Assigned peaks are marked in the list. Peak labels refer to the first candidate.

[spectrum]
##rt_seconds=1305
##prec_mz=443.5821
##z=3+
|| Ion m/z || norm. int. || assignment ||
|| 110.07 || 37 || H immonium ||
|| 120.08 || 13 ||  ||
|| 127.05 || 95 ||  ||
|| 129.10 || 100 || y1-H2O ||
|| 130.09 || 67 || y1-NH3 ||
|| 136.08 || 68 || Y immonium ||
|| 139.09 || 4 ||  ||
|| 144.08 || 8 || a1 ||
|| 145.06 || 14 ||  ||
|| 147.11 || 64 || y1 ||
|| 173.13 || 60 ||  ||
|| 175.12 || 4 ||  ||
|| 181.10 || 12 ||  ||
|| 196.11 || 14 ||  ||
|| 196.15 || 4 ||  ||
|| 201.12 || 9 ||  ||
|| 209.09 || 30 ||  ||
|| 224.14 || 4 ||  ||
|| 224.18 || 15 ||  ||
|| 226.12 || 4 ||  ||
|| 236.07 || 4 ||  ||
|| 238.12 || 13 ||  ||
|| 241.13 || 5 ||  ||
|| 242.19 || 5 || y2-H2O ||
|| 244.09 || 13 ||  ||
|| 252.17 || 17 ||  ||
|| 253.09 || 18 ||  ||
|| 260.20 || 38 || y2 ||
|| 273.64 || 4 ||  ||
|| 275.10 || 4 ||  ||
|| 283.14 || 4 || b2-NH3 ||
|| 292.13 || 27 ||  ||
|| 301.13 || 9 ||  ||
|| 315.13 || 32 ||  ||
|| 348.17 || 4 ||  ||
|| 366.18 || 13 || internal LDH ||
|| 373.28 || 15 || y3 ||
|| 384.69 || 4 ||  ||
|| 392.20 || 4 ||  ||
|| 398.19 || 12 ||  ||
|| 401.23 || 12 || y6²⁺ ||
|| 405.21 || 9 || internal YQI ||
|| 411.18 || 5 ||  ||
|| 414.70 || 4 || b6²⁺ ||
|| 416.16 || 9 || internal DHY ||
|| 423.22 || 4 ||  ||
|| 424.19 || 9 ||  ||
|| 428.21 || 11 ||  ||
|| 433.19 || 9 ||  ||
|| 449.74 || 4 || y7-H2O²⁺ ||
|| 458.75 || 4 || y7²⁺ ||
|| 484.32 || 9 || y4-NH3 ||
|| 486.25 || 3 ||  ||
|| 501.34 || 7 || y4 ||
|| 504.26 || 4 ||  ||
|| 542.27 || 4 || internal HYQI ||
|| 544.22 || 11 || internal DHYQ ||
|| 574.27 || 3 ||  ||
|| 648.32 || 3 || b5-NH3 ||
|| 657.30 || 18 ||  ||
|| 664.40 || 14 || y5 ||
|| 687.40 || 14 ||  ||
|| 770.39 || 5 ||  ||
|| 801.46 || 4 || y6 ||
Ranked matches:
  [+57.0215]-NKLDHYQILK (about even)
  NK[+57.0215]LDHYQILK (less likely)

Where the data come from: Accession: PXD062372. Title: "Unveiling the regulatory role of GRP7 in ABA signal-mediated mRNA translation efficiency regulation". Organism: Arabidopsis thaliana. Conditions of this sample: material: seedlings, 3 days old; strain: Col-0; genotype: pACTIN2::FLAG-eL18y transgenic; extract: anti-FLAG immunoprecipitate; method: in-gel digest, nanoLC-MS/MS Q Exactive. Proteins were digested with trypsin. Ion dissociation was performed by HCD.